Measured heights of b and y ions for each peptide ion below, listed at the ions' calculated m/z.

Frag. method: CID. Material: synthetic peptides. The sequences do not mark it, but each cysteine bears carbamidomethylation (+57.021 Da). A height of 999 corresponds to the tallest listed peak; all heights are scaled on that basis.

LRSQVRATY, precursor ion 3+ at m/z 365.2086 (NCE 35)
• 179.116 — 1 (b3 2+)
• 182.081 — 174 (y1)
• 243.145 — 19 (b4 2+)
• 255.637 — 1 (y4 2+)
• 270.192 — 25 (b2)
• 283.129 — 17 (y2)
• 292.679 — 23 (b5 2+)
• 305.171 — 52 (y5 2+)
• 354.166 — 12 (y3)
• 357.224 — 2 (b3)
• 369.201 — 1 (y6 2+)
• 370.730 — 50 (b6 2+)
• 406.248 — 62 (b7 2+)
• 412.717 — 19 (y7 2+)
• 456.772 — 999 (b8 2+)
• 485.283 — 35 (b4)
• 490.767 — 15 (y8 2+)
• 510.267 — 63 (y4)
• 584.352 — 2 (b5)
• 609.336 — 19 (y5)
• 740.453 — 1 (b6)
• 824.426 — 1 (y7)

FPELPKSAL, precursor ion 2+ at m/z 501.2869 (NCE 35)
• 203.139 — 9 (y2)
• 245.128 — 117 (b2)
• 258.163 — 33 (y5 2+)
• 290.171 — 10 (y3)
• 356.705 — 14 (b6 2+)
• 374.171 — 94 (b3)
• 379.226 — 4 (y7 2+)
• 400.221 — 11 (b7 2+)
• 418.266 — 47 (y4)
• 427.753 — 999 (y8 2+)
• 435.740 — 68 (b8 2+)
• 487.255 — 159 (b4)
• 515.319 — 362 (y5)
• 584.308 — 9 (b5)
• 628.403 — 139 (y6)
• 712.403 — 50 (b6)
• 757.445 — 258 (y7)
• 799.435 — 11 (b7)
• 854.498 — 45 (y8)
• 870.472 — 47 (b8)

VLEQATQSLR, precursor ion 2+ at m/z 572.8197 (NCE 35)
• 175.119 — 88 (y1)
• 213.160 — 319 (b2)
• 288.203 — 171 (y2)
• 302.674 — 8 (y5 2+)
• 338.193 — 10 (y6 2+)
• 342.202 — 183 (b3)
• 375.235 — 624 (y3)
• 402.222 — 36 (y7 2+)
• 466.743 — 415 (y8 2+)
• 470.261 — 197 (b4)
• 503.294 — 427 (y4)
• 523.285 — 285 (y9 2+)
• 541.298 — 428 (b5)
• 604.341 — 999 (y5)
• 642.346 — 118 (b6)
• 675.378 — 778 (y6)
• 770.404 — 241 (b7)
• 803.437 — 840 (y7)
• 857.436 — 83 (b8)
• 932.480 — 983 (y8)
• 970.520 — 102 (b9)
• 1045.564 — 31 (y9)

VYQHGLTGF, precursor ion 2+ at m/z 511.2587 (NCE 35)
• 166.086 — 376 (y1)
• 223.108 — 516 (y2)
• 263.139 — 133 (b2)
• 293.143 — 2 (b5 2+)
• 316.164 — 1 (y6 2+)
• 324.155 — 489 (y3)
• 380.193 — 7 (y7 2+)
• 391.198 — 70 (b3)
• 400.208 — 44 (b7 2+)
• 428.719 — 265 (b8 2+)
• 437.239 — 34 (y4)
• 461.725 — 138 (y8 2+)
• 494.261 — 275 (y5)
• 528.257 — 75 (b4)
• 585.278 — 40 (b5)
• 631.320 — 102 (y6)
• 698.362 — 999 (b6)
• 759.378 — 287 (y7)
• 799.410 — 773 (b7)
• 856.431 — 476 (b8)
• 922.442 — 88 (y8)

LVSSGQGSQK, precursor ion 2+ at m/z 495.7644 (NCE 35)
• 147.113 — 3 (y1)
• 213.160 — 202 (b2)
• 274.145 — 21 (y5 2+)
• 300.192 — 51 (b3)
• 346.172 — 13 (y7 2+)
• 362.203 — 36 (y3)
• 387.224 — 17 (b4)
• 389.688 — 87 (y8 2+)
• 419.225 — 79 (y4)
• 439.222 — 79 (y9 2+)
• 444.245 — 33 (b5)
• 547.283 — 46 (y5)
• 572.304 — 51 (b6)
• 604.305 — 69 (y6)
• 691.337 — 112 (y7)
• 716.357 — 15 (b8)
• 778.369 — 999 (y8)
• 844.416 — 33 (b9)
• 877.437 — 13 (y9)

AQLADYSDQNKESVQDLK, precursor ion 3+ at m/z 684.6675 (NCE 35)
• 200.103 — 19 (b2)
• 252.145 — 1 (y4 2+)
• 260.197 — 11 (y2)
• 313.187 — 35 (b3)
• 345.195 — 1 (y6 2+)
• 375.224 — 2 (y3)
• 384.224 — 10 (b4)
• 409.716 — 1 (y7 2+)
• 473.764 — 3 (y8 2+)
• 499.251 — 9 (b5)
• 503.282 — 4 (y4)
• 530.785 — 2 (y9 2+)
• 594.815 — 9 (y10 2+)
• 602.351 — 4 (y5)
• 652.328 — 15 (y11 2+)
• 662.314 — 8 (b6)
• 689.383 — 6 (y6)
• 695.844 — 17 (y12 2+)
• 725.826 — 3 (b13 2+)
• 749.346 — 3 (b7)
• 775.360 — 3 (b14 2+)
• 777.376 — 77 (y13 2+)
• 818.425 — 8 (y7)
• 834.889 — 92 (y14 2+)
• 839.389 — 2 (b15 2+)
• 864.373 — 3 (b8)
• 870.408 — 306 (y15 2+)
• 896.903 — 15 (b16 2+)
• 926.950 — 999 (y16 2+)
• 946.520 — 1 (y8)
• 953.445 — 2 (b17 2+)
• 990.979 — 1 (y17 2+)
• 992.432 — 2 (b9)
• 1060.563 — 1 (y9)
• 1106.475 — 1 (b10)
• 1188.622 — 1 (y10)
• 1234.570 — 1 (b11)
• 1303.649 — 1 (y11)
• 1363.612 — 1 (b12)
• 1390.681 — 1 (y12)
• 1549.713 — 1 (b14)

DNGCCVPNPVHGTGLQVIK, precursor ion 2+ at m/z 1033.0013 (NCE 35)
• 287.099 — 8 (b3)
• 359.265 — 2 (y3)
• 447.129 — 28 (b4)
• 487.324 — 72 (y4)
• 526.317 — 5 (y10 2+)
• 574.843 — 9 (y11 2+)
• 600.408 — 43 (y5)
• 607.160 — 40 (b5)
• 631.864 — 5 (y12 2+)
• 654.266 — 30 (b12 2+)
• 657.429 — 61 (y6)
• 680.391 — 89 (y13 2+)
• 704.790 — 54 (b13 2+)
• 706.228 — 92 (b6)
• 729.925 — 60 (y14 2+)
• 733.301 — 39 (b14 2+)
• 758.477 — 54 (y7)
• 789.843 — 34 (b15 2+)
• 803.281 — 53 (b7)
• 809.940 — 61 (y15 2+)
• 815.499 — 426 (y8)
• 853.872 — 72 (b16 2+)
• 889.956 — 71 (y16 2+)
• 903.406 — 128 (b17 2+)
• 917.324 — 136 (b8)
• 918.466 — 190 (y17 2+)
• 952.557 — 407 (y9)
• 959.949 — 209 (b18 2+)
• 975.488 — 639 (y18 2+)
• 1051.626 — 30 (y10)
• 1113.445 — 52 (b10)
• 1148.679 — 374 (y11)
• 1250.504 — 202 (b11)
• 1262.722 — 64 (y12)
• 1307.526 — 25 (b12)
• 1359.774 — 999 (y13)
• 1408.573 — 49 (b13)
• 1458.843 — 85 (y14)
• 1465.595 — 15 (b14)
• 1578.679 — 39 (b15)
• 1618.873 — 14 (y15)
• 1706.737 — 38 (b16)
• 1778.904 — 18 (y16)
• 1805.806 — 41 (b17)
• 1918.890 — 18 (b18)

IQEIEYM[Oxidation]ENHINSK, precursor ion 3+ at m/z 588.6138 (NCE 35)
• 231.140 — 1 (y4 2+)
• 234.145 — 4 (y2)
• 242.150 — 85 (b2)
• 299.669 — 1 (y5 2+)
• 348.188 — 11 (y3)
• 356.690 — 4 (y6 2+)
• 371.193 — 42 (b3)
• 421.212 — 5 (y7 2+)
• 461.272 — 6 (y4)
• 484.277 — 17 (b4)
• 494.729 — 10 (y8 2+)
• 576.261 — 35 (y9 2+)
• 598.331 — 6 (y5)
• 613.319 — 7 (b5)
• 640.782 — 91 (y10 2+)
• 652.285 — 1 (b10 2+)
• 697.324 — 137 (y11 2+)
• 708.827 — 2 (b11 2+)
• 712.374 — 6 (y6)
• 761.846 — 999 (y12 2+)
• 765.848 — 2 (b12 2+)
• 776.383 — 23 (b6)
• 809.364 — 7 (b13 2+)
• 825.875 — 118 (y13 2+)
• 841.416 — 5 (y7)
• 923.418 — 1 (b7)
• 988.452 — 1 (y8)
• 1052.460 — 1 (b8)
• 1151.515 — 4 (y9)
• 1280.558 — 1 (y10)
• 1303.562 — 1 (b10)